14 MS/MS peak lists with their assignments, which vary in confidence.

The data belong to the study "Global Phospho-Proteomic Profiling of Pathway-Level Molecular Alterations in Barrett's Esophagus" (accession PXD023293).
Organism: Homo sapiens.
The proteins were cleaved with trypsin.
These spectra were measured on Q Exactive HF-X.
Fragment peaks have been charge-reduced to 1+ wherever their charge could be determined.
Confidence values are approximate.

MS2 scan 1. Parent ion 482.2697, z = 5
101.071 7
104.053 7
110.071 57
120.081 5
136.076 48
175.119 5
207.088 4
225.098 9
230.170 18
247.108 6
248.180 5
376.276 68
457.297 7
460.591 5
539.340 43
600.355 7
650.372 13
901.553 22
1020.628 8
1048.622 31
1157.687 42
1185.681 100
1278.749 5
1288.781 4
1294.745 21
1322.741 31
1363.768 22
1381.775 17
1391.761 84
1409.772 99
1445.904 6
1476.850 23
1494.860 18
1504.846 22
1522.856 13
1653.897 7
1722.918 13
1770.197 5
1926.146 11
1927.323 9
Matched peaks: 1185.681 b(6)+ | 1409.772 b(8)+ | 1391.761 b(8)-H2O+ | 376.276 y(1)+ | 110.071 H immonium | 136.076 Y immonium | 539.340 y(2)+ | 1157.687 a(6)+ | 1322.741 b(7)+ | 1048.622 b(5)+ | 901.553 b(4)+ | 1504.846 b(9)-H2O+ | 1294.745 a(7)+ | 230.170 whole tag | 1494.860 a(9)+ | 1381.775 a(8)+ | 1722.918 b(11)-H2O+ | 650.372 y(3)-NH3+ | 1522.856 b(9)+ | 225.098 int. HS | 1020.628 a(5)+ | 104.053 M immonium | 1653.897 b(10)+ | 101.071 Q immonium | 120.081 F immonium | 207.088 int. HS-H2O
Putative peptide: (tmt)-NK(tmt)AEFHHSIMSQYK(tmt)
Chance of being right: 0.99
Explained intensity: 87%; From protein: Desmoglein-1 (DSG1, Q02413); Measured neutral mass: 2406.312 Da

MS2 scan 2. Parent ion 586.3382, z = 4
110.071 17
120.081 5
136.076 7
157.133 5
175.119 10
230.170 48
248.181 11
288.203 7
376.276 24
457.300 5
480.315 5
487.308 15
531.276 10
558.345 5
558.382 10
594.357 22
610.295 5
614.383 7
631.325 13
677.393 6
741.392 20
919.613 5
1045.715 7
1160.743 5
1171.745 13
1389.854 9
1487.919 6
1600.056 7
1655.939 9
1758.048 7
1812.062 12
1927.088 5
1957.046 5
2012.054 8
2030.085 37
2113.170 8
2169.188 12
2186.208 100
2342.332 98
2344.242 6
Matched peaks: 2342.332 precursor+ | 230.170 whole tag | 376.276 y(1)+ | 1812.062 y(8)+ | 531.276 b(2)+ | 136.076 Y immonium | 1927.088 y(9)+ | 919.613 y(3)+
Putative peptide: (tmt)-WDYEK(tmt)NEWK(tmt)K(tmt)
Chance of being right: 0.90
Explained intensity: 34%; From protein: Cytochrome c oxidase subunit 4 isoform 1, mitochondrial (COX4I1, P13073); Measured neutral mass: 2341.324 Da

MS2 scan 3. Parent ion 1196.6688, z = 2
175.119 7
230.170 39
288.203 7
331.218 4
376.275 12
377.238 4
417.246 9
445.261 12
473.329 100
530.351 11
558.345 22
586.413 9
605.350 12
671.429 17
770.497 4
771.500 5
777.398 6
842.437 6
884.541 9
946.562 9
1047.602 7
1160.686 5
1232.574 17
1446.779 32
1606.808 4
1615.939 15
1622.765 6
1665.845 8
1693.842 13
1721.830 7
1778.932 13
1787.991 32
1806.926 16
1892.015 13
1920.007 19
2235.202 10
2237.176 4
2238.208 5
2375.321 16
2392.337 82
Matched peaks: 473.329 y(2)+ | 2392.337 precursor+ | 230.170 whole tag | 1787.991 y(14)+ | 1446.779 b(11)+ | 1920.007 b(15)+ | 1806.926 b(14)+ | 1615.939 y(12)+ | 1892.015 a(15)+ | 1778.932 a(14)+ | 1693.842 b(13)+ | 605.350 b(3)+ | 376.275 y(1)+ | 946.562 y(6)+ | 586.413 y(3)+ | 1665.845 a(13)+ | 777.398 b(5)+ | 377.238 b(1)+ | 1606.808 b(12)+
Putative peptide: (tmt)-FLDGDRLTLADC(cam)SLLPK(tmt)
Chance of being right: 0.99
Explained intensity: 69%; From protein: Chloride intracellular channel protein 3 (CLIC3, O95833); Measured neutral mass: 2391.323 Da

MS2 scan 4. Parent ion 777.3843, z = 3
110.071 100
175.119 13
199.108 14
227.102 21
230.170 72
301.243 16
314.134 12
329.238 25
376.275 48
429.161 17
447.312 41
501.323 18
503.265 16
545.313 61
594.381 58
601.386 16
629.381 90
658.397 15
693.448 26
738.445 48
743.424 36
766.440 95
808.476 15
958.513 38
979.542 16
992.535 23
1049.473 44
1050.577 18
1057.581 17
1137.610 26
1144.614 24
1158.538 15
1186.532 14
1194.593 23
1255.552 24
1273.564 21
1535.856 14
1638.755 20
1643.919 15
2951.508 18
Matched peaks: 110.071 H immonium | 230.170 whole tag | 1049.473 b(8)+ | 958.513 y(8)+ | 743.424 y(6)+ | 1144.614 y(10)+ | 1255.552 b(10)-H2O+ | 1273.564 b(10)+ | 1057.581 y(9)+ | 503.265 b(3)+ | 1158.538 a(9)+ | 1186.532 b(9)+ | 175.119 y(1)+
Putative peptide: (tmt)-DSAWGTSDHSVSQPIMVQR
Chance of being right: 0.90
Explained intensity: 35%; From protein: Pumilio homolog 1 (PUM1, Q14671); Measured neutral mass: 2329.131 Da

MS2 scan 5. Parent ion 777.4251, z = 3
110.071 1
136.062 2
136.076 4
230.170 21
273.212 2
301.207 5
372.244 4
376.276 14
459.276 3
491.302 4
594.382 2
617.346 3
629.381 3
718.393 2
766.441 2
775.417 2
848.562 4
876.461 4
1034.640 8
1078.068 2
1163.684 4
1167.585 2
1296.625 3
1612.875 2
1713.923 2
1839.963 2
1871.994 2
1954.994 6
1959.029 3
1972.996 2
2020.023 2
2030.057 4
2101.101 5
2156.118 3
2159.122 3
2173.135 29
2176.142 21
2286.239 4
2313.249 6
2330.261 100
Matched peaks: 2330.261 precursor+ | 230.170 whole tag | 376.276 y(1)+ | 1034.640 y(4)+ | 1954.994 b(14)+ | 301.207 b(1)+ | 491.302 y(2)+ | 136.076 Y immonium | 876.461 b(8)+ | 372.244 b(2)+ | 848.562 y(3)+ | 1163.684 y(5)+ | 2030.057 y(14)+ | 617.346 b(5)+ | 1959.029 y(13)+ | 1296.625 b(11)+ | 459.276 b(3)+ | 1839.963 b(13)+ | 1871.994 y(12)+ | 1612.875 y(9)+ | 1167.585 b(10)+ | 273.212 a(1)+ | 718.393 b(6)+ | 1713.923 y(10)+ | 775.417 b(7)+
Putative peptide: (tmt)-AASGTTGTYQEWK(tmt)DK(tmt)
Chance of being right: 0.99
Explained intensity: 71%; From protein: Apolipoprotein B-100 (APOB, P04114); Measured neutral mass: 2329.253 Da

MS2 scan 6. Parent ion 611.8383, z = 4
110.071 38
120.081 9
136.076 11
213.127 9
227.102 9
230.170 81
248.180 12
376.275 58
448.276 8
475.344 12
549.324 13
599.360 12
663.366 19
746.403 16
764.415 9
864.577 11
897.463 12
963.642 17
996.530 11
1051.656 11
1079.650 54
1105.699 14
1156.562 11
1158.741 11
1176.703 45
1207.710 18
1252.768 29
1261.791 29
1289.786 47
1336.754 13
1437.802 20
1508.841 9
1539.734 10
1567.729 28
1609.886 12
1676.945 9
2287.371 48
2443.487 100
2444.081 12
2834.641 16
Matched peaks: 230.170 whole tag | 376.275 y(1)+ | 1437.802 y(8)+ | 663.366 b(4)+ | 1207.710 y(6)+ | 963.642 y(4)+ | 746.403 b(5)-H2O+ | 549.324 b(3)+ | 1336.754 y(7)+ | 1609.886 y(10)+ | 864.577 y(3)+ | 120.081 F immonium | 1508.841 y(9)+ | 764.415 b(5)+ | 448.276 b(2)+
Putative peptide: (tmt)-AFTNTATATEEDVK(tmt)MK(tmt)
Chance of being right: 0.99
Explained intensity: 34%; From protein: Sterile alpha motif domain-containing protein 9 (SAMD9, Q5K651); Measured neutral mass: 2443.324 Da

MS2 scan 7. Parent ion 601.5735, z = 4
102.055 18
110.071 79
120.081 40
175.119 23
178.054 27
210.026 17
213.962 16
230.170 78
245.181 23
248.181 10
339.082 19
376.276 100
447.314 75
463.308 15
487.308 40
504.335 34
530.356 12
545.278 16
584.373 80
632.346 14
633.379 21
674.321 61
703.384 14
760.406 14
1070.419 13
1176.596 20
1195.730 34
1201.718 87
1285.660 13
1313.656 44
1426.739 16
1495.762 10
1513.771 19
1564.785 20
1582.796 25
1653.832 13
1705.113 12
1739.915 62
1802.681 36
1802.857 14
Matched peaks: 376.276 y(1)+ | 110.071 H immonium | 230.170 whole tag | 1313.656 b(10)+ | 487.308 y(2)-NH3+ | 504.335 y(2)+ | 1582.796 b(13)-H2O+ | 633.379 y(3)+ | 1176.596 b(9)+ | 1513.771 b(12)+ | 102.055 E immonium | 1426.739 b(11)+ | 760.406 b(5)+ | 632.346 b(4)+ | 1653.832 b(14)-H2O+ | 1285.660 a(10)+ | 1495.762 b(12)-H2O+
Putative peptide: (tmt)-ISSDQLSSEHLSSAVEQK(tmt)
Chance of being right: 0.99
Explained intensity: 43%; From protein: von Willebrand factor A domain-containing protein 8 (VWA8, A3KMH1); Measured neutral mass: 2402.265 Da

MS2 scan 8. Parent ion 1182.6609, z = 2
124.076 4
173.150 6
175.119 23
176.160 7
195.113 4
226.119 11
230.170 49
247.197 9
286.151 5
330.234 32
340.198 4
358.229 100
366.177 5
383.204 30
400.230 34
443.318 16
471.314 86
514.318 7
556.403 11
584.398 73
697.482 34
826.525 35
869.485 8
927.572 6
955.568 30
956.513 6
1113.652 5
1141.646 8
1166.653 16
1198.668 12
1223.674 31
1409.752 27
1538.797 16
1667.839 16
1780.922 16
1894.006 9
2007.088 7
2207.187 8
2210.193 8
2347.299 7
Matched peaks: 358.229 b(1)+ | 471.314 b(2)+ | 584.398 b(3)+ | 230.170 whole tag | 826.525 b(5)+ | 697.482 b(4)+ | 400.230 y(3)+ | 330.234 a(1)+ | 1223.674 y(12)+ | 383.204 y(3)-NH3+ | 955.568 b(6)+ | 1409.752 y(13)+ | 175.119 y(1)+ | 1538.797 y(14)+ | 1166.653 y(11)+ | 1780.922 y(16)+ | 443.318 a(2)+ | 1667.839 y(15)+ | 1198.668 b(8)+ | 556.403 a(3)+ | 226.119 int. PQ | 1894.006 y(17)+ | 869.485 y(8)+ | 1141.646 b(7)+ | 2007.088 y(18)+ | 927.572 a(6)+ | 956.513 y(9)+ | 1113.652 a(7)+ | 286.151 y(2)-NH3+
Putative peptide: (tmt)-QLLLEEWGPLSGGLELPQR
Chance of being right: 0.99
Explained intensity: 91%; From protein: F-box only protein 50 (NCCRP1, Q6ZVX7); Measured neutral mass: 2363.307 Da

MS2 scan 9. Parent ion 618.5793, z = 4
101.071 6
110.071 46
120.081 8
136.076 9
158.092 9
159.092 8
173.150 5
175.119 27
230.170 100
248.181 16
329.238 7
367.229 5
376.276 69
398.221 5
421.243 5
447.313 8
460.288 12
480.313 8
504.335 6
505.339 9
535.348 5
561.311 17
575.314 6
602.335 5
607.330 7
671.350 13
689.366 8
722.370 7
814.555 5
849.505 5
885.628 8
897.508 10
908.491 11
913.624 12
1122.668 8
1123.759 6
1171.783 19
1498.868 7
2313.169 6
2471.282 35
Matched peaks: 230.170 whole tag | 2471.282 precursor+ | 175.119 y(1)+ | 671.350 b(11)+++ | 460.288 y(4)+ | 158.092 y(1)-NH3+ | 120.081 F immonium | 159.092 W immonium | 575.314 y(5)+
Putative peptide: (tmt)-GDGK(tmt)WC(cam)K(tmt)FDDDVVSR
Chance of being right: 0.60
Next best: anything else [0.40]
Measured neutral mass: 2470.288 Da

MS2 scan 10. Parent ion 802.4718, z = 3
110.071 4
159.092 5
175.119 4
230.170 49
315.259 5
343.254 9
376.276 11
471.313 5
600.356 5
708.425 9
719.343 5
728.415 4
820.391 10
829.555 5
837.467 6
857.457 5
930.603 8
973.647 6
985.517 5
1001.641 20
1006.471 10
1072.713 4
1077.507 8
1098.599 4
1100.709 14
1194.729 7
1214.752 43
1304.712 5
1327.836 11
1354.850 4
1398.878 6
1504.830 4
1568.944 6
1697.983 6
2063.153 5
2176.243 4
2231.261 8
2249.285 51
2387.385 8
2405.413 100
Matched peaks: 2405.413 precursor+ | 230.170 whole tag | 376.276 y(1)+ | 708.425 y(4)+ | 343.254 b(1)+ | 1194.729 y(6)+ | 837.467 y(5)+ | 1568.944 b(9)+ | 1697.983 b(10)+ | 600.356 b(3)+ | 315.259 a(1)+ | 471.313 b(2)+ | 985.517 b(6)+ | 857.457 b(5)+ | 2063.153 y(13)+ | 728.415 b(4)+ | 1098.599 b(7)+
Putative peptide: (tmt)-LQEQEQLLK(tmt)EGFQK(tmt)
Chance of being right: 0.99
Explained intensity: 49%; From protein: Guanylate-binding protein 1 (GBP1, P32455); Measured neutral mass: 2404.394 Da

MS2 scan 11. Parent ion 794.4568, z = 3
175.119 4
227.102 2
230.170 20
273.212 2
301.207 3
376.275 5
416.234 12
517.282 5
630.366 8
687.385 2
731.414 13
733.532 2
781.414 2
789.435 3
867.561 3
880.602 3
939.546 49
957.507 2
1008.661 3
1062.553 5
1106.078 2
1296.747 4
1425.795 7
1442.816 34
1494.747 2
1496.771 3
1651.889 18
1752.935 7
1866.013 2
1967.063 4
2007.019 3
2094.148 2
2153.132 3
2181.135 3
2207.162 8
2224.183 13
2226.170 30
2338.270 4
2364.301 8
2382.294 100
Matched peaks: 939.546 b(6)+ | 1442.816 y(11)+ | 230.170 whole tag | 1425.795 y(11)-NH3+ | 175.119 y(1)+ | 2094.148 b(15)+
Putative peptide: (tmt)-EIVRPDPK(tmt)AESEVANLR
Chance of being right: 0.60
Next best: anything else [0.40]
Measured neutral mass: 2380.349 Da

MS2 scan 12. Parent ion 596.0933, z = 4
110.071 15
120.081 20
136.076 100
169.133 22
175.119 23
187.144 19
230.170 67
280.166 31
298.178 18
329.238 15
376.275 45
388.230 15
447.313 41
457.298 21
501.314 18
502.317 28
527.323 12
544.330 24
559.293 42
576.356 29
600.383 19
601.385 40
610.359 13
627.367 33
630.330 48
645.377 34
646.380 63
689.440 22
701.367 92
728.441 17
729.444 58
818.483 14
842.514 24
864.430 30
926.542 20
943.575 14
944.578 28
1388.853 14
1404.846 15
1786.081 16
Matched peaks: 230.170 whole tag | 376.275 y(1)+ | 447.313 y(2)+ | 689.440 y(4)+ | 120.081 F immonium | 818.483 y(5)+
Putative peptide: (tmt)-DK(tmt)NSVFSVLDEEIAK(tmt)
Chance of being right: 0.90
Explained intensity: 17%; From protein: Microtubule-actin cross-linking factor 1, isoforms 1/2/3/4/5 (MACF1, Q9UPN3); Measured neutral mass: 2380.344 Da

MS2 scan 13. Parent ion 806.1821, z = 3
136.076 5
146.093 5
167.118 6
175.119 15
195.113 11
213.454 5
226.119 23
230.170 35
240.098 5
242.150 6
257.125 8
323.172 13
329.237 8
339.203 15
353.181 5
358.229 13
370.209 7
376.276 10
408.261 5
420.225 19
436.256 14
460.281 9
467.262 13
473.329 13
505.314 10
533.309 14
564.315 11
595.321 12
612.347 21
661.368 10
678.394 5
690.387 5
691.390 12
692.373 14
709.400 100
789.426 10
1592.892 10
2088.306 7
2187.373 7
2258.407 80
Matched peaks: 230.170 whole tag | 376.276 y(1)+ | 329.237 b(1)+ | 2088.306 y(12)+
Putative peptide: (tmt)-VQESLK(tmt)K(tmt)QEGLLK(tmt)
Chance of being right: 0.60
Next best: anything else [0.40]
Measured neutral mass: 2415.524 Da

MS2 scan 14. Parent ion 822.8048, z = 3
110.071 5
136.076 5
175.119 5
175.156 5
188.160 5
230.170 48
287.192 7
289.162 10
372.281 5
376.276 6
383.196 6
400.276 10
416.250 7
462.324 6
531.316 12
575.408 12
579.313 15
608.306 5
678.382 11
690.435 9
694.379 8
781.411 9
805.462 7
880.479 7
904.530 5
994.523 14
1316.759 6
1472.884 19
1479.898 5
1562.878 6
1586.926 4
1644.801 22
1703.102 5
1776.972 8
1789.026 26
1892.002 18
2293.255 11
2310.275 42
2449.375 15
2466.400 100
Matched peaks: 2466.400 precursor+ | 230.170 whole tag | 1789.026 y(12)+ | 579.313 b(2)+ | 678.382 b(3)+ | 416.250 b(1)+ | 376.276 y(1)+ | 1479.898 y(9)+ | 136.076 Y immonium
Putative peptide: (tmt)-WYVPPDQVK(tmt)GPTYTK(tmt)
Chance of being right: 0.90
Explained intensity: 42%; From protein: Arf-GAP domain and FG repeat-containing protein 2 (AGFG2, O95081); Measured neutral mass: 2465.393 Da